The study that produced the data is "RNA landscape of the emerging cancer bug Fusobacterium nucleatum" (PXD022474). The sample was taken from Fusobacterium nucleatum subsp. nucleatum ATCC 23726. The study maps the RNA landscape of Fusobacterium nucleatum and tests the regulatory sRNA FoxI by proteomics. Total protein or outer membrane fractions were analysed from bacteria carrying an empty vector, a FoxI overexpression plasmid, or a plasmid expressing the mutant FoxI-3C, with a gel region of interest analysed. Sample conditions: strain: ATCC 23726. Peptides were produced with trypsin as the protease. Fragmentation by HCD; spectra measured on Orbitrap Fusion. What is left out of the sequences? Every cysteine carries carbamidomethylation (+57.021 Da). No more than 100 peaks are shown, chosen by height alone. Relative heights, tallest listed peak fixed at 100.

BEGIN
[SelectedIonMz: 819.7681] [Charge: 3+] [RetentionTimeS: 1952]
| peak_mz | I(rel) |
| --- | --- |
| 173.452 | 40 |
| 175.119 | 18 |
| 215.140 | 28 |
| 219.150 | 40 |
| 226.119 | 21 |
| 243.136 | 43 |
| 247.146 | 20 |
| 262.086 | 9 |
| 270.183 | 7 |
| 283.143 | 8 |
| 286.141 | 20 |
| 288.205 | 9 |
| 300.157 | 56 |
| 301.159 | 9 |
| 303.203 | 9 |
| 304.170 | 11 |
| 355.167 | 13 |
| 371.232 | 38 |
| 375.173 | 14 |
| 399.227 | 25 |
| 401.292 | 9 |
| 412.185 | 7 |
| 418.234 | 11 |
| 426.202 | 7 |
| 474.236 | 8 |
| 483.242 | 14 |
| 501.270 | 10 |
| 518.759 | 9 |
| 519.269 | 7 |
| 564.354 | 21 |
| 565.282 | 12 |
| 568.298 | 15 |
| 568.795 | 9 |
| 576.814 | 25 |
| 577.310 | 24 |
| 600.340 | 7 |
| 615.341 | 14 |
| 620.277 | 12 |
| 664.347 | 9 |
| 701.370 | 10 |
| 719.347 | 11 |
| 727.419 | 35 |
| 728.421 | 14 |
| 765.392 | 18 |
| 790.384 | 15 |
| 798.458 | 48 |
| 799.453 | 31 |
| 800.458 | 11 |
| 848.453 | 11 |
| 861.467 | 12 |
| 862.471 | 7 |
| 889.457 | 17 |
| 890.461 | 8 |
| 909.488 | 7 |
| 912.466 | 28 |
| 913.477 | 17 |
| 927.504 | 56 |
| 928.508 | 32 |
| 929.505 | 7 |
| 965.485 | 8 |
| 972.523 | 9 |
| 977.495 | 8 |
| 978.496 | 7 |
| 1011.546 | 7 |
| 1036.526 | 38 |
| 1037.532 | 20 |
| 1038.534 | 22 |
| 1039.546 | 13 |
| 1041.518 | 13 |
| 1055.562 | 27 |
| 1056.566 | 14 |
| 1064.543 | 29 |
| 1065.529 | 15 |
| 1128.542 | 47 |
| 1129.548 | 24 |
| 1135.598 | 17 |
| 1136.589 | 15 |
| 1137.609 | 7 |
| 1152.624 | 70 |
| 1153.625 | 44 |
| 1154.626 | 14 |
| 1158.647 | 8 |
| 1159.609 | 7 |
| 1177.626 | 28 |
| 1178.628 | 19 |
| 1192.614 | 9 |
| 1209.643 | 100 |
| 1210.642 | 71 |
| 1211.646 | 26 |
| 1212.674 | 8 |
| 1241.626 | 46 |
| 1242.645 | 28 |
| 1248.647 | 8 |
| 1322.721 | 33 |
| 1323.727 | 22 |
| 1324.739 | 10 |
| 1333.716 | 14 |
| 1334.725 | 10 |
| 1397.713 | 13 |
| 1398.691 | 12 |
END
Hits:
- FVGLKDM[+15.9949]TGAVLGPQEAYYIIR - 0.99
Share of listed intensity explained: 55% | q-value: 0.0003 | Precursor neutral mass: 2456.282 Da | Order not fixed by the main ion series: F1-V2, L4-G9
Annotation: y_1 at 175.119 | a_2 at 219.150 | internal-PQ at 226.119 | b_2 at 247.146 | internal-VGL at 270.183 | internal-GPQ at 283.143 | y_2 at 288.205 | b_3 at 304.170 | internal-PQE at 355.167 | y_3 at 401.292 | internal-GPQE at 412.185 | internal-PQEA at 426.202 | b_9-H2O²⁺ at 474.236 | b_9²⁺ at 483.242 | b_10²⁺ at 518.759 | y_8-H2O²⁺ at 519.269 | y_4 at 564.354 | b_11²⁺ at 568.298 | b_11²⁺ isotope at 568.795 | y_9²⁺ at 576.814 | y_9²⁺ isotope at 577.310 | y_5 at 727.419 | y_5 isotope at 728.421 | b_7-NH3 at 790.384 | y_6 at 798.458 | y_7-H2O at 909.488 | y_7 at 927.504 | y_7 isotope at 928.508 | y_7 2nd isotope at 929.505 | b_9 at 965.485 | b_10-CH4SO at 972.523 | b_10 at 1036.526 | b_10 isotope at 1037.532 | y_8-NH3 at 1038.534 | y_8-NH3 isotope at 1039.546 | y_8 at 1055.562 | y_8 isotope at 1056.566 | b_11 at 1135.598 | y_9 at 1152.624 | y_9 isotope at 1153.625 | y_9 2nd isotope at 1154.626 | y_10-NH3 at 1192.614 | y_10 at 1209.643 | y_10 isotope at 1210.642 | y_10 2nd isotope at 1211.646 | b_12 at 1248.647 | y_11 at 1322.721 | y_11 isotope at 1323.727 | y_11 2nd isotope at 1324.739
Probable second peptide in the scan: IEGVLSEFTVM[+15.9949]DGVK, charge 2, m/z 820.42; its peaks: b_2 at 243.136 | b_3 at 300.157 | y_3 at 303.203 | b_4 at 399.227 | y_4 at 418.234 | y_7 at 765.392 | y_11 at 1241.626 | y_13 at 1397.713